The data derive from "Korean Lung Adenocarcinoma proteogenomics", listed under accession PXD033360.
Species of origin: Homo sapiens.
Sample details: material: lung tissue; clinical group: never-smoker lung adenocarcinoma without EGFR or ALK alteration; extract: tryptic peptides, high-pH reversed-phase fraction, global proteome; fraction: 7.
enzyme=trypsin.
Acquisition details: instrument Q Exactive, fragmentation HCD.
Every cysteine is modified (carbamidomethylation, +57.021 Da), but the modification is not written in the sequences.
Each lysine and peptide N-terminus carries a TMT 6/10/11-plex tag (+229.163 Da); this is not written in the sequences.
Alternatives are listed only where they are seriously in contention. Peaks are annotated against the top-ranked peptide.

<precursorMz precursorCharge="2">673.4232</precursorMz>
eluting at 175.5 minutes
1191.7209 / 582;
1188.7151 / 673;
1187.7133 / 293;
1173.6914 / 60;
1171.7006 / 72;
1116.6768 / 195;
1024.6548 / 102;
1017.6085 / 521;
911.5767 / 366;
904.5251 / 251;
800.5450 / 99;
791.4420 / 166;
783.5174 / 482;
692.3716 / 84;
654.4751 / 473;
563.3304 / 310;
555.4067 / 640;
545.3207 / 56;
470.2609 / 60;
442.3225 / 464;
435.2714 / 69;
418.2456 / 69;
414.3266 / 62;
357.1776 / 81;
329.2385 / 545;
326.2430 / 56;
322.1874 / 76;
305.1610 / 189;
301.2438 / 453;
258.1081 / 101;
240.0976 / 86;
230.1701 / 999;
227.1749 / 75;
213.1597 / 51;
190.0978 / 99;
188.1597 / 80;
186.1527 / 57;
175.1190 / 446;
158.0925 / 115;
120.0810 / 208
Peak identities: 175.12 y1, 322.19 y2, 435.27 y3, 563.33 y4, 692.37 y5, 791.44 y6, 904.53 y7, 1017.61 y8, 329.24 b1, 442.32 b2, 555.41 b3, 654.48 b4, 783.52 b5, 911.58 b6, 1024.65 b7, 158.09 y1-17, 305.16 y2-17, 418.25 y3-17, 545.32 y4-18, 301.24 a1, 414.33 a2, 213.16 internal LV, 227.17 internal LL, 240.10 internal EQ-18, 258.11 internal EQ, 326.24 internal LLV, 357.18 internal VEQ, 470.26 internal LVEQ, 120.08 immonium F, 230.17 intact tag
Peptide call: VLLVEQLFR
Conf.: near certain, 99%
Modified residues: only the fixed ones | Precursor mass error: -1.0 ppm | Share of listed intensity explained: 78% | Bond coverage: 8 of 8 | From protein: Interferon-induced helicase C domain-containing protein 1 (IFIH1, Q9BYX4) | Position in protein: 366-374 | Species: Homo sapiens | Order not fixed by the main ion series: none